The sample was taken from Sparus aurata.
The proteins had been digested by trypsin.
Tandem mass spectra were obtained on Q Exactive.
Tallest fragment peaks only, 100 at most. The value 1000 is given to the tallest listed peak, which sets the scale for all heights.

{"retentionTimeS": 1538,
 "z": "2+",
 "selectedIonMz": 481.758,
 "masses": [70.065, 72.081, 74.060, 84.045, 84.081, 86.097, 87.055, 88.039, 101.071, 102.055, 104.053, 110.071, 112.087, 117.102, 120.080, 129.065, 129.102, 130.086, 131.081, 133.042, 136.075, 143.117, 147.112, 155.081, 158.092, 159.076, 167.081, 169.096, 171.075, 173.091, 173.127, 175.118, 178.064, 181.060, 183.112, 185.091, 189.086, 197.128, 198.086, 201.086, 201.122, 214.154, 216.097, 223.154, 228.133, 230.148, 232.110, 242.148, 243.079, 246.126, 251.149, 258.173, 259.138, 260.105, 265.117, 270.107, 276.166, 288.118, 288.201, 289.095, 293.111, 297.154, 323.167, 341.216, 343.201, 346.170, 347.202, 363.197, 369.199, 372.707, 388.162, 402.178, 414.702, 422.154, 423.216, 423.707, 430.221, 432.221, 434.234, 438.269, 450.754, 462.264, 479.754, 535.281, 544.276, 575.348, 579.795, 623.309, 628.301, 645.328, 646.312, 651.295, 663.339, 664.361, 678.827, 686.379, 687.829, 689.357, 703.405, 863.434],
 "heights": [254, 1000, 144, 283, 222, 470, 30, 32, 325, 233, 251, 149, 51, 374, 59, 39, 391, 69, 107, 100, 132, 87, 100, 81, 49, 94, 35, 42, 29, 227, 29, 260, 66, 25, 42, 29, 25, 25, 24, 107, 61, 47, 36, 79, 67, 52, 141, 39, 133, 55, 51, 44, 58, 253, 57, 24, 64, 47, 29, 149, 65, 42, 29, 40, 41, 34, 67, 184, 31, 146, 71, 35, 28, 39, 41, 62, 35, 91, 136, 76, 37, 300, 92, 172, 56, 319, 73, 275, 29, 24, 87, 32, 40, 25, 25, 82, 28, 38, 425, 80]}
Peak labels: V immonium = 72.081, T immonium = 74.060, Q-NH3 immonium = 84.045, L/I immonium = 86.097, Q immonium = 101.071, R-NH3 immonium = 112.087, C(cam) immonium = 133.042, y1-NH3 = 158.092, y1 = 175.118, a2 = 232.110, y2-NH3 = 259.138, b2 = 260.105, y2 = 276.166, int QIV = 341.216, y6-H2O^2 = 343.201, y3-NH3 = 346.170, y3 = 363.197, b3 = 388.162, int C(+57.02)QI = 402.178, y7-H2O^2 = 423.216, y7-NH3^2 = 423.707, y7^2 = 432.221, y4 = 462.264, y5 = 575.348, y6-NH3 = 686.379, y6 = 703.405, y7 = 863.434
Putative peptide: VC(+57.02)QIVSTR
Probability: 99%
Alternatives: none found
Mods: carbamidomethylation on C2
Molecular formula: C39H71N13O13S
Theoretical neutral mass: 961.5015 Da
Matched intensity: 45%
Precursor neutral mass: 961.501 Da